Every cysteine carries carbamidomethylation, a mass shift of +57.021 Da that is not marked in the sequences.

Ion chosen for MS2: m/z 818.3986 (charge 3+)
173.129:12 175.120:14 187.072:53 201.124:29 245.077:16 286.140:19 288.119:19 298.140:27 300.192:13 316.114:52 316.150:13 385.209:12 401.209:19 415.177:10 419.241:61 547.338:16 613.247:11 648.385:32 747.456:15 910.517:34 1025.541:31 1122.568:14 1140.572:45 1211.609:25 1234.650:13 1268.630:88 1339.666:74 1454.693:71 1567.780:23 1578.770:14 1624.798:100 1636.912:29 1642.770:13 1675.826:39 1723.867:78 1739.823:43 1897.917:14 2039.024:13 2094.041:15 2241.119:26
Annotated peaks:
- 175.120: y1 +R
- 419.241: y3 +PF
- 547.338: y4 +K
- 648.385: y5 +T
- 747.456: y6 +V
- 910.517: y7 +Y
- 1025.541: y8 +D
- 1140.572: y9 +D
- 1211.609: y10 +A
- 1268.630: y11 +G
- 1339.666: y12 +A
- 1454.693: y13 +D
- 1567.780: y14 +L
- 1624.798: y15 +G
- 1723.867: y16 +V
- 2039.024: y19 +DTV
- 187.072: b2 +AD
- 316.114: b3 +E
- 1122.568: y9-H2O
- 613.247: b6-H2O
- 288.119: a3
- 173.129: TV-CO internal
- 201.124: TV internal
- 245.077: DE internal
- 286.140: GLD internal
- 298.140: VDT-H2O internal
- 300.192: TVV internal
- 316.150: VDT internal
- 385.209: VGLD internal
Rank 1: ADEVDTVVGLDAGADDYVTKPFR
Confidence: 99%
Monoisotopic mass: 2452.1758 Da
Share of listed intensity explained: 81%
Backbone bonds with an ion: 18 of 22
Organism: Streptomyces rimosus
Observed mass: 2452.174 Da

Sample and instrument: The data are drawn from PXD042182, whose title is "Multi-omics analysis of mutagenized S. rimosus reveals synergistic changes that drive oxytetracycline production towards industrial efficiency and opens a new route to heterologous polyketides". Sample origin: Streptomyces rimosus subsp. rimosus. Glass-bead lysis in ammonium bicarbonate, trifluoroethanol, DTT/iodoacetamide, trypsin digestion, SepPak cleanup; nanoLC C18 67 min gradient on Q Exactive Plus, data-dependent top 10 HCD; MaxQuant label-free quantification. Sample details: material: cells. Digestion of the proteins employed trypsin. The peak lists were processed by MaxQuant, which moves fragments of known charge to their 1+ m/z.